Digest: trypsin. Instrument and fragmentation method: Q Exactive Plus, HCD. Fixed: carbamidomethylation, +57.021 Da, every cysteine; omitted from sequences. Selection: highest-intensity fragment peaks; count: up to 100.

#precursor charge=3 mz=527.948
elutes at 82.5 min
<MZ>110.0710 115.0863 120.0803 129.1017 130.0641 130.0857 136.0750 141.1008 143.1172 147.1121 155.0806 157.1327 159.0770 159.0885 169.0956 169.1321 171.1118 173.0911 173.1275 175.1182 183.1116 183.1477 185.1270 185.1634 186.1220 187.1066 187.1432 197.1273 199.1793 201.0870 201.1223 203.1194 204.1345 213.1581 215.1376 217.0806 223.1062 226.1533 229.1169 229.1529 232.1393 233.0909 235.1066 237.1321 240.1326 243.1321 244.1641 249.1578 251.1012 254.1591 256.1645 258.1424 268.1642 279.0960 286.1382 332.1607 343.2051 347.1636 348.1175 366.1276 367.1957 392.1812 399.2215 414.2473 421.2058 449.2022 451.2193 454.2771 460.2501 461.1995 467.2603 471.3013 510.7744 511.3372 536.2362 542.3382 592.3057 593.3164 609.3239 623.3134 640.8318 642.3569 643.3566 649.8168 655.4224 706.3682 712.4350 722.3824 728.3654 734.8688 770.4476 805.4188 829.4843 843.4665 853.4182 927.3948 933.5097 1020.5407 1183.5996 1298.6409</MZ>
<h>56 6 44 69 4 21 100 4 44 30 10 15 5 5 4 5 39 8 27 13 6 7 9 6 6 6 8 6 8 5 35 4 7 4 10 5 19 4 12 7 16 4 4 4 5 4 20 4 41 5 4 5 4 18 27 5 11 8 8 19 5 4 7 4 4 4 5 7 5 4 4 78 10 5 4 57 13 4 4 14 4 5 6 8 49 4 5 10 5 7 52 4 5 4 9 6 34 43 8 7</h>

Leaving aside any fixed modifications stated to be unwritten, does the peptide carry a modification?
None to report.

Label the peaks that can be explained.
* 147.1121 = y1 +K
* 471.3013 = y4 +PRA
* 542.3382 = y5 +A
* 655.4224 = y6 +L
* 770.4476 = y7 +D
* 933.5097 = y8 +Y
* 467.2603 = y8++
* 1020.5407 = y9 +S
* 510.7744 = y9++
* 1183.5996 = y10 +Y
* 592.3057 = y10++
* 1298.6409 = y11 +D
* 649.8168 = y11++
* 734.8688 = y13++ +GL
* 171.1118 = b2 +LG
* 399.2215 = b4 +LD
* 129.1017 = y1-H2O
* 130.0857 = y1-NH3
* 201.1223 = y2-NH3
* 454.2771 = y4-NH3
* 143.1172 = a2
* 141.1008 = internal-AP-CO
* 157.1327 = internal-LA-CO
* 169.0956 = internal-AP
* 185.1270 = internal-LA
* 223.1062 = internal-YS-CO
* 229.1169 = internal-LD
* 233.0909 = internal-YS-H2O
* 251.1012 = internal-YS
* 254.1591 = internal-PR
* 279.0960 = internal-DY
* 286.1382 = internal-GLD
* 348.1175 = internal-DYS-H2O
* 366.1276 = internal-DYS
* 392.1812 = internal-LDY
* 449.2022 = internal-GLDY
* 136.0750 = Y immonium

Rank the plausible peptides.
LGLDYSYDLAPRAK 99%

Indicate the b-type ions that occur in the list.
b2 and b4.

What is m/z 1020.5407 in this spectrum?
m/z 1020.5407 is identified as y9, representing the last 9 residues (SYDLAPRAK), charge 1+.

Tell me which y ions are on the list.
y1, y4, y5, y6, y7, y8, y9, y10, y11 and y13.